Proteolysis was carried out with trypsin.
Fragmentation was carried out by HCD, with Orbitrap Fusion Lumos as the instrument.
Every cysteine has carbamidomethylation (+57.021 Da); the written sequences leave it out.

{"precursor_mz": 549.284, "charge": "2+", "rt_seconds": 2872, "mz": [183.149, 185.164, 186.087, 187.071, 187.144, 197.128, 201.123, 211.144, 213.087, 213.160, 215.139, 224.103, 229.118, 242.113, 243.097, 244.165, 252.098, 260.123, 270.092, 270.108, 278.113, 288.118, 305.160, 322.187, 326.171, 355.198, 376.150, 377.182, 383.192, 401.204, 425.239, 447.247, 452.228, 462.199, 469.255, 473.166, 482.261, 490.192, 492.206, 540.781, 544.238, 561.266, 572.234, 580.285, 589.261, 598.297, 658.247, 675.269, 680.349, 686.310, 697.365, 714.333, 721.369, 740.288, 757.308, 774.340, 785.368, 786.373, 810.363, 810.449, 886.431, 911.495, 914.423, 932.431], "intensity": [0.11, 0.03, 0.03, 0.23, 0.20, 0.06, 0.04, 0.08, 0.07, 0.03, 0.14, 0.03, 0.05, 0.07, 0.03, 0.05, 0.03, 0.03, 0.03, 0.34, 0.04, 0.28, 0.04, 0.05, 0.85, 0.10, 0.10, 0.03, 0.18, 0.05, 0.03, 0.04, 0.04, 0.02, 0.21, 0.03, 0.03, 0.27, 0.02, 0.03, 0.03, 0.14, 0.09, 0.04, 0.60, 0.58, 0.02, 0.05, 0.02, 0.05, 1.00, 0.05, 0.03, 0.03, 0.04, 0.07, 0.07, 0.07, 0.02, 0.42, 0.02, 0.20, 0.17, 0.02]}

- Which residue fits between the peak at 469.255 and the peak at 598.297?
  It works out to 129.042, which fits glutamate (E) (residue mass 129.043).

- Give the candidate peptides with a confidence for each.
  DATLVEFFR (confidence 0.99)

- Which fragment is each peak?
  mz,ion
185.164,LV-CO internal
187.071,b2
187.144,TL-CO internal
197.128,TL-H2O internal
201.123,VE-CO internal
213.160,LV internal
215.139,TL internal
229.118,VE internal
260.123,a3
270.108,b3-H2O
288.118,b3
305.160,y2-NH3
322.187,y2
383.192,b4-H2O
401.204,b4
447.247,y7-H2O 2+
452.228,y3-NH3
469.255,y3
482.261,b5-H2O
580.285,y4-H2O
598.297,y4
697.365,y5
810.449,y6
911.495,y7

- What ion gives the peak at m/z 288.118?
  What appears at m/z 288.118 is b3, namely the first 3 residues (DAT), charge 1+.

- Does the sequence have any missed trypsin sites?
  None were missed.

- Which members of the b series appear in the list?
  b2, b3 and b4.